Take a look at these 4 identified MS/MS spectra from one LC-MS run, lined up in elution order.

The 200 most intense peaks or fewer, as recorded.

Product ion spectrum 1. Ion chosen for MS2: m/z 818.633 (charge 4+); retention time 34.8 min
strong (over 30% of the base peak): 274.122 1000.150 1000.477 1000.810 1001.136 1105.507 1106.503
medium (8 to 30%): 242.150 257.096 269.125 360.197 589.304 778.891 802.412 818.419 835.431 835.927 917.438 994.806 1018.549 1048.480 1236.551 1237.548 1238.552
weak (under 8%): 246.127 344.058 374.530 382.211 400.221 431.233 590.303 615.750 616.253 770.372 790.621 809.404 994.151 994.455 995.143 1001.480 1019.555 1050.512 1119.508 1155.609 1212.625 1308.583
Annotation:
246.127,a2
274.122,b2
770.372,b6
778.891,y15^2+
835.431,y16^2+
835.927,y16^2+ isotope
1000.150,y27^3+
1000.477,y27^3+ isotope
1000.810,y27^3+ 2nd isotope
1001.136,y27^3+ 3rd isotope
1018.549,y10
1019.555,y10 isotope
1050.512,y20^2+
1155.609,y11
1212.625,y12
Possible peptides: {"IC[+57.0215]PQDRLC[+57.0215]EGNC[+57.0215]VIEQSGHGTVTIGSVER": "90%"}
Residues whose order the peaks leave open: I1-C2, P3-R6, L7-E9, G10-V13, E15-S17, G20-R29
Probable second peptide in the scan: GALSAMGMDNVSAAGAGR (2+), giving b3 242.150, y4 360.197, b5 400.221, y7 589.304, y9 802.412, y11 1048.480, y12 1105.507, y13 1236.551

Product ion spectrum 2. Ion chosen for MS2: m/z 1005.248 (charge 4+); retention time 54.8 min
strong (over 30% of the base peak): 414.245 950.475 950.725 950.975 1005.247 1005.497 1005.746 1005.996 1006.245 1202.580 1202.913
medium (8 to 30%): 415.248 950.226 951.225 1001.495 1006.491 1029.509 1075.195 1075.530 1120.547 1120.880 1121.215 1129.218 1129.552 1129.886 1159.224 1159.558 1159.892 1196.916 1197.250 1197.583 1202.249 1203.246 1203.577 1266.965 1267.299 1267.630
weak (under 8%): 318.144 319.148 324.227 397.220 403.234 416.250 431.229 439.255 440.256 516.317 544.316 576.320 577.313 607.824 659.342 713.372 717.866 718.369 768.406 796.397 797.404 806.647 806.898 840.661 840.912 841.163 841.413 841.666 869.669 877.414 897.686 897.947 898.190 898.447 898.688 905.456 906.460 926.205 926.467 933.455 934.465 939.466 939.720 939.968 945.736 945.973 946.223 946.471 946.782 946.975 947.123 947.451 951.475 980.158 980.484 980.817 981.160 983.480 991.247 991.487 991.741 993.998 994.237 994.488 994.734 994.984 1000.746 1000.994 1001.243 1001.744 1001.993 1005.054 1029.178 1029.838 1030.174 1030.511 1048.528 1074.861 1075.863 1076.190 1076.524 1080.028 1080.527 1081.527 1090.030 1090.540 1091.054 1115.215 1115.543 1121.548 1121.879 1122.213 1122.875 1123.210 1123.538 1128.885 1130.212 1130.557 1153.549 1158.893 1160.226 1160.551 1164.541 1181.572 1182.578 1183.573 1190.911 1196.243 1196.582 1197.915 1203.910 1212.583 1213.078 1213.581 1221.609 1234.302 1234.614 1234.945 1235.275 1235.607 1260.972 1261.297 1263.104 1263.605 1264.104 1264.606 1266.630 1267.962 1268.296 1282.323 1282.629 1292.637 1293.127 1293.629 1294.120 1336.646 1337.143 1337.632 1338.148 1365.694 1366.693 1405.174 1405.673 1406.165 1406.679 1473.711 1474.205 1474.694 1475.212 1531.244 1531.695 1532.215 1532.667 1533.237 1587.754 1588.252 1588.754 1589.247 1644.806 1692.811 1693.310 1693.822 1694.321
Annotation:
318.144,b3
319.148,b3 isotope
324.227,PLL internal
397.220,y4-NH3
403.234,a4
414.245,y4
415.248,y4 isotope
416.250,y4 2nd isotope
431.229,b4
439.255,PLLD internal
440.256,PLLD internal isotope
516.317,a5
544.316,b5
659.342,b6
713.372,PLLDHH internal
717.866,b12^2+
718.369,b12^2+ isotope
768.406,a7
796.397,b7
797.404,b7 isotope
877.414,y8
933.455,b8
934.465,b8 isotope
946.471,y26^3+
950.226,y34^4+
950.475,y34^4+ isotope
950.725,y34^4+ 2nd isotope
950.975,y34^4+ 3rd isotope
980.158,y27^3+
980.484,y27^3+ isotope
980.817,y27^3+ 2nd isotope
981.160,y27^3+ 3rd isotope
993.998,y17^2+
1000.746,prec-H2O^4+
1000.994,prec-NH3^4+
1001.243,prec-NH3^4+ isotope
1001.495,prec-NH3^4+ 2nd isotope
1001.744,prec-NH3^4+ 3rd isotope
1005.247,prec^4+
1005.497,prec^4+ isotope
1005.746,prec^4+ 2nd isotope
1005.996,prec^4+ 3rd isotope
1029.178,y28^3+
1029.509,y28^3+ isotope
1029.838,y28^3+ 2nd isotope
1030.174,y28^3+ 3rd isotope
1074.861,y29^3+
1075.195,y29^3+ isotope
1075.530,y29^3+ 2nd isotope
1075.863,y29^3+ 3rd isotope
1080.028,y19^2+
1080.527,b9
1081.527,b9 isotope
1090.030,b20^2+
1090.540,b20^2+ isotope
1120.547,y30^3+
1120.880,y30^3+ isotope
1121.215,y30^3+ 2nd isotope
1121.548,y30^3+ 3rd isotope
1158.893,y31^3+
1159.224,y31^3+ isotope
1159.558,y31^3+ 2nd isotope
1159.892,y31^3+ 3rd isotope
1181.572,b10
1182.578,b10 isotope
1183.573,b10 2nd isotope
1196.582,y32^3+
1196.916,y32^3+ isotope
1197.250,y32^3+ 2nd isotope
1197.583,y32^3+ 3rd isotope
1202.249,b32^3+
1202.580,b32^3+ isotope
1202.913,b32^3+ 2nd isotope
1203.246,b32^3+ 3rd isotope
1212.583,b22-NH3^2+
1213.078,b22-NH3^2+ isotope
1213.581,b22-NH3^2+ 2nd isotope
1234.614,b33^3+
1234.945,b33^3+ isotope
1235.275,b33^3+ 2nd isotope
1235.607,b33^3+ 3rd isotope
1266.630,y34^3+
1266.965,y34^3+ isotope
1267.299,y34^3+ 2nd isotope
1267.630,y34^3+ 3rd isotope
1292.637,y24^2+
1473.711,y13-NH3
Possible peptides: {"GYPLLDHHFTPRPGAAETAFVYSISRQESNFDPAAR": "90%"}
Residues whose order the peaks leave open: G1-Y2, P11-R12, P13-E17, T18-A19, V21-E28, S29-D32, A34-R36

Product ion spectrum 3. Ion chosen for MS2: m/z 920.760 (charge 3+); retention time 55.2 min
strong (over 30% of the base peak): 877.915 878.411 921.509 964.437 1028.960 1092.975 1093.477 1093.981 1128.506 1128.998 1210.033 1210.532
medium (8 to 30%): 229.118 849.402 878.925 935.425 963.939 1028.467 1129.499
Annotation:
229.118,b2
849.402,y15^2+
877.915,y16^2+
878.411,y16^2+ isotope
935.425,y17^2+
963.939,y18^2+
964.437,y18^2+ isotope
1028.467,y19^2+
1092.975,y20^2+
1093.477,y20^2+ isotope
1093.981,y20^2+ 2nd isotope
1128.506,y21^2+
1128.998,y21^2+ isotope
1129.499,y21^2+ 2nd isotope
1210.033,y22^2+
1210.532,y22^2+ isotope
Possible peptides: {"LDLYAEEGDGPWSGERGDTGFVFSR": "90%"}
Residues whose order the peaks leave open: L1-D2, P11-R25

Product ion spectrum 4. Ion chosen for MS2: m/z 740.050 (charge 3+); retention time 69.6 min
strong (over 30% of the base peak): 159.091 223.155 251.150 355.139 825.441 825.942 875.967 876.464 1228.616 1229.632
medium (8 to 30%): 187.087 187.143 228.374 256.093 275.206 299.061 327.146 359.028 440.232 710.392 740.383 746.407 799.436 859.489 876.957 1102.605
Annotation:
159.091,immonium W
275.206,y2
327.146,a3
355.139,b3
710.392,y12^2+
746.407,y6
825.441,y14^2+
825.942,y14^2+ isotope
859.489,y7
875.967,y15^2+
876.464,y15^2+ isotope
1102.605,y9
Possible peptides: {"[-17.0265]-QGWLTTEGFLDKIDENLKK": "90%"}
Residues whose order the peaks leave open: Q1-W3, T6-E7, G8-L10, D11-K12, D14-L17

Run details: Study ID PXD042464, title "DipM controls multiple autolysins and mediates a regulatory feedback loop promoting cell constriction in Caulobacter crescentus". The sample was prepared from Caulobacter vibrioides. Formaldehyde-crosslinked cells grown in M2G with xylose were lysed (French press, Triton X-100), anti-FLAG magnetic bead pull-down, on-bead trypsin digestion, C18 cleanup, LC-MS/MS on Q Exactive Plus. Experimental condition: strain: NA1000 derivative; material: cells; extract: anti-FLAG co-immunoprecipitation after formaldehyde crosslinking. Protein cleavage by trypsin. The instrument was Q Exactive Plus, and the fragmentation method was HCD.